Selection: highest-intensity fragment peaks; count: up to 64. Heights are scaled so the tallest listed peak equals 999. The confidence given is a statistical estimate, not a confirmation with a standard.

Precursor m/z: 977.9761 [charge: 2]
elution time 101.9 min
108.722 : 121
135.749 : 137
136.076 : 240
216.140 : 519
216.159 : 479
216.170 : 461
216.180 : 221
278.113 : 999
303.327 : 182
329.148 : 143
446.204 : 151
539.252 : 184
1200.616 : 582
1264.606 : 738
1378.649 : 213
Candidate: YNVSLNPETEAVVTM[+15.9949]GSK
Est. probability: 0.60
Lower-ranked matches: none
Measured neutral mass: 1953.938 Da
Peak identities:
- 539.252: y5
- 1264.606: y12
- 1378.649: y13
- 278.113: b2
- 1200.616: y12-CH4SO
- 446.204: b4-H2O
- 136.076: Y immonium

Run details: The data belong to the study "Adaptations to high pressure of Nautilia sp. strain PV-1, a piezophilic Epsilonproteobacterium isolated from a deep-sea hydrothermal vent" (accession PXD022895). The sample material stems from Nautilia sp. PV-1. Recorded for this sample: strain: PV-1; material: cells; genome: NZ_CP026530. The peptides result from digestion with trypsin. The mass spectrometer used for acquisition was Q Exactive HF.